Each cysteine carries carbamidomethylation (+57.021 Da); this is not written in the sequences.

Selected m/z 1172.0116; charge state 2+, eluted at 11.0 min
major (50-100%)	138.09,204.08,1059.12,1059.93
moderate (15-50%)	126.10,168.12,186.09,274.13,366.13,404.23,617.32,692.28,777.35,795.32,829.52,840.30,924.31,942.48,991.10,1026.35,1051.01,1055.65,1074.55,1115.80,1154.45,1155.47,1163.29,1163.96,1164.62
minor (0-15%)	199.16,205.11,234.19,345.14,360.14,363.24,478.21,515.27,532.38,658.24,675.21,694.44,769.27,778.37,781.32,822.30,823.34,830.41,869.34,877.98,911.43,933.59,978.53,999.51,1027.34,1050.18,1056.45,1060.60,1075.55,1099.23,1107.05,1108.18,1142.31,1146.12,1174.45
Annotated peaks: 199.16 (a2), 234.19 (y2), 345.14 (y3-H2O), 363.24 (y3), 478.21 (y4), 617.32 (b5), 694.44 (y6), 781.32 (y7), 829.52 (b7), 830.41 (b7 M+1), 1059.12 (y18 2+), 1142.31 (y10), 1163.29 (parent-H2O 2+), 1163.96 (parent-NH3 2+)
Proposed peptide: ILPHRPDNEESCNSSEDESK
Estimated probability: 99%
Could also be: none close
Molecular formula: C93H147N29O40S | Error: +0.2 ppm | Intensity explained: 25% | Bond coverage: 9 of 19 | Neutral mass: 2342.009 Da | Peptide ends: one end was not made by the enzyme

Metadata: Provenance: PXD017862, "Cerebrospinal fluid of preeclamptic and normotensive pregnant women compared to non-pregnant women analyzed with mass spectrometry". Species of origin: Homo sapiens. Enzyme: trypsin. The peptide ions were fragmented by HCD; the mass spectrometer was Orbitrap Fusion Lumos. Fragments were measured at unit resolution, so match them within 0.5 m/z.